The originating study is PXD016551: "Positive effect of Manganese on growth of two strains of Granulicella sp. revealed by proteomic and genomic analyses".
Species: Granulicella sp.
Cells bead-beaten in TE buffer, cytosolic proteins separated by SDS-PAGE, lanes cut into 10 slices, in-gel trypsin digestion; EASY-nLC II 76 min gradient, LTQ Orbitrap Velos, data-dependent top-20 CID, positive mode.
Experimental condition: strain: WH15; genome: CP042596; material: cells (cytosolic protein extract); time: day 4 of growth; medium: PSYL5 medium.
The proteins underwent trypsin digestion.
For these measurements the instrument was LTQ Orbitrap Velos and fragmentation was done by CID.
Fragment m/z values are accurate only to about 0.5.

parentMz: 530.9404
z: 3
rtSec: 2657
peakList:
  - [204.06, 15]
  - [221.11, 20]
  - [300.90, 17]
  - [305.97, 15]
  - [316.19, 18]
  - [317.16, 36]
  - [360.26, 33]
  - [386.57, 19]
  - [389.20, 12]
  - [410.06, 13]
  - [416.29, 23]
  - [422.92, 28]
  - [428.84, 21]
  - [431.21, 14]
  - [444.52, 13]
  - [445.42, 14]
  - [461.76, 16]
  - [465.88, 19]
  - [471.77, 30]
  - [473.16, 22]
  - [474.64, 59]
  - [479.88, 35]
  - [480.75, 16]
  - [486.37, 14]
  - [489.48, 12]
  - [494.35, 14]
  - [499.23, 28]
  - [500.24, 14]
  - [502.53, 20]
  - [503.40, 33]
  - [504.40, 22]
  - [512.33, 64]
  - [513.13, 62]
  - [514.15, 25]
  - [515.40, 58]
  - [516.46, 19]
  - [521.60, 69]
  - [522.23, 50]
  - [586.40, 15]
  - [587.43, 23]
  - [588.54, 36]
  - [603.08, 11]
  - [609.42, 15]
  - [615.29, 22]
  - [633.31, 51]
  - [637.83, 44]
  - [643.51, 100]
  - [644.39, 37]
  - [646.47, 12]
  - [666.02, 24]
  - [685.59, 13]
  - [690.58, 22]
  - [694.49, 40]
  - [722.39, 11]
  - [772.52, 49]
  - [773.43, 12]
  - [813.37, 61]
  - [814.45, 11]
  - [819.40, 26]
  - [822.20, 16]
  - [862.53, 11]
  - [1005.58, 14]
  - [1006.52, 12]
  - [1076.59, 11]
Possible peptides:
1. M[+15.9949]IVSN[+0.9840]AGEEGAVVIGK [0.95]
PTMs: oxidation on M1 and deamidation on N5
Formula: C67H115N17O25S
Calculated mass: 1589.7971 Da
Error: +1.4 ppm
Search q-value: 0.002
Order taken from the database: S4-A6, G7-E8, G15-K16
Peak identities: 204.06 (y2); 317.16 (y3); 360.26 (b3); 416.29 (y4); 465.88 (b9-H2O 2+); 474.64 (b9 2+); 479.88 (y10 2+); 494.35 (b10-H2O 2+); 503.40 (b10 2+); 515.40 (y5); 516.46 (y5 13C); 586.40 (y6); 588.54 (b12 2+); 615.29 (b6-H2O); 633.31 (b6); 637.83 (b13 2+); 643.51 (y7); 644.39 (y7 13C); 666.02 (y14 2+); 685.59 (b14-H2O 2+); 694.49 (b14 2+); 722.39 (y15 2+); 772.52 (y8); 773.43 (y8 13C); 819.40 (b8); 1005.58 (b10); 1076.59 (b11)